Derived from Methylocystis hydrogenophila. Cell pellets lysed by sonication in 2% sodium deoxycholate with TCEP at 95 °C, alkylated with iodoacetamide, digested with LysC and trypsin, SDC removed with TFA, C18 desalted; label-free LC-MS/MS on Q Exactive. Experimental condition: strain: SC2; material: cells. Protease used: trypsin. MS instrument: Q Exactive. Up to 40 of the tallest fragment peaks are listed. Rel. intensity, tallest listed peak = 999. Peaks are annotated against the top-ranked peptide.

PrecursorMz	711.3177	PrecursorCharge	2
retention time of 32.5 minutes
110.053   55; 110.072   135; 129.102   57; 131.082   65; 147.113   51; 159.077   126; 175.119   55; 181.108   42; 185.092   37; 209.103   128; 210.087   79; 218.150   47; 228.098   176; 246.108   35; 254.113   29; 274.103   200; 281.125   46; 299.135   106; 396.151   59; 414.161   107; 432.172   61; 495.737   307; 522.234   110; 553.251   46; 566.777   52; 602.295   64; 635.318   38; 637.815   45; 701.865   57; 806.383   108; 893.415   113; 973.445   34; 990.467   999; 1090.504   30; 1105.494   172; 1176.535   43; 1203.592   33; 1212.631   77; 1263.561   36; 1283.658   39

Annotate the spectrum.
mz,ion
131.082,a2+
159.077,b2+
175.119,y1+
185.092,int(PS)
228.098,b3-H2O+
246.108,b3+
274.103,int(SAD)
299.135,b4-H2O+
414.161,b5-H2O+
432.172,b5+
495.737,y9++
522.234,y4+
553.251,y10++
635.318,y5+
806.383,y7+
893.415,y8+
973.445,y9-NH3+
990.467,y9+
1105.494,y10+
1176.535,y11+
1263.561,y12+

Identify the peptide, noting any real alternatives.
GTSADPSGNISMER (almost certain, 99%)